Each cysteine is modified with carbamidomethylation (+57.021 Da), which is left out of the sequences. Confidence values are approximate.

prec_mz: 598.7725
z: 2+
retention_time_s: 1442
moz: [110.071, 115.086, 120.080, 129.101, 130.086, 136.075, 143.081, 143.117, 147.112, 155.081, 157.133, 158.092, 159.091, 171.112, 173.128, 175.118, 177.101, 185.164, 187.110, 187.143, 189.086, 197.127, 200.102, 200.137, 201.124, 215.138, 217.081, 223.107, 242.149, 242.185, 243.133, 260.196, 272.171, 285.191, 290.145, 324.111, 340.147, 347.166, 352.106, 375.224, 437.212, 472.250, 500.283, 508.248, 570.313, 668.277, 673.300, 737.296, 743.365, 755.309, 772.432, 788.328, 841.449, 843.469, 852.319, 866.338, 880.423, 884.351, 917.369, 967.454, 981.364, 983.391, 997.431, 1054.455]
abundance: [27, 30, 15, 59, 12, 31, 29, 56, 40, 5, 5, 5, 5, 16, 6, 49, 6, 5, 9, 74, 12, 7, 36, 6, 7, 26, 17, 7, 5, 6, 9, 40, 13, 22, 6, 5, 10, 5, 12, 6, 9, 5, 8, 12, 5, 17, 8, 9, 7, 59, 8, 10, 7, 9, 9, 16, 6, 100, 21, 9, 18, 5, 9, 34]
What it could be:
- AAGIESCAFDR - very high, 99%
Modifications: only the fixed ones | Molecular formula: C49H77N15O18S | Calculated mass: 1195.5292 Da | Precursor mass error: +1.1 ppm | Bonds covered: 9 of 10 | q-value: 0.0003 | Observed mass: 1195.530 Da
Peak identities: 115.086 a2, 120.080 imm(F), 143.081 b2, 158.092 y1-NH3, 175.118 y1, 200.102 b3, 242.149 internal-AGI, 290.145 y2, 437.212 y3, 508.248 y4, 668.277 y5, 737.296 y6-H2O, 755.309 y6, 866.338 y7-H2O, 884.351 y7, 997.431 y8, 1054.455 y9

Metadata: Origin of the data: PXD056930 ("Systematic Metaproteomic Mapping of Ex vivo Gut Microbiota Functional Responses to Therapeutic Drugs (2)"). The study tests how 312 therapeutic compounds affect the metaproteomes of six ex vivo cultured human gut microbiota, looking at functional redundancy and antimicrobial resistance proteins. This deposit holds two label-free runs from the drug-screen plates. The sample: organism: human gut metagenome; material: feces (ex vivo cultured gut microbiota). Protein digestion was performed with trypsin. Instrument: Orbitrap Exploris 480; fragmentation: HCD.